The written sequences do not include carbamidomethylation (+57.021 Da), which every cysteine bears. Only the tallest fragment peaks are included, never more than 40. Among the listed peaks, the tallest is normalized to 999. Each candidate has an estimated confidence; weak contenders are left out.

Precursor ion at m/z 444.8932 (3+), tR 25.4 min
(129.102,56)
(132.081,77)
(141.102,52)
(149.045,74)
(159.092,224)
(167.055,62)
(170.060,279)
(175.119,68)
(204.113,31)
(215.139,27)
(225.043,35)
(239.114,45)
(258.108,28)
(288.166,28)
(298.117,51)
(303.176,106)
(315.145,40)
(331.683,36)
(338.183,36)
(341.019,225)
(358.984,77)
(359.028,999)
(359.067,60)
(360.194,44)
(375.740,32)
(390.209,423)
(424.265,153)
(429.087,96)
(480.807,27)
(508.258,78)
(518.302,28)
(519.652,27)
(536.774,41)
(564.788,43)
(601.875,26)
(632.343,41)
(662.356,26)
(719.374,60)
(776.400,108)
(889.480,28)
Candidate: WQELGSK(gg)SGAR
ID confidence: confident
Other candidates: none close
Modifications: a diglycine remnant of ubiquitin on K7; Formula: C56H89N19O19; Calculated monoisotopic mass: 1331.6582 Da; Explained intensity: 31%; Source protein: Myosin-binding protein C, fast-type (Mybpc2, Q5XKE0); Protein's organism: Mus musculus
Peak identities: y4 390.21, immonium W 159.09, y7 776.40, y3 303.18, y1 175.12, y6 719.37, b2-NH3 298.12, y6^2 360.19, y10-H2O^2 564.79, y5 632.34, b2 315.15, y8 889.48

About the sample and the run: The sample originates from Mus musculus. Enzyme used for proteolysis: trypsin. Note that the data were acquired on Orbitrap Fusion Lumos with HCD fragmentation.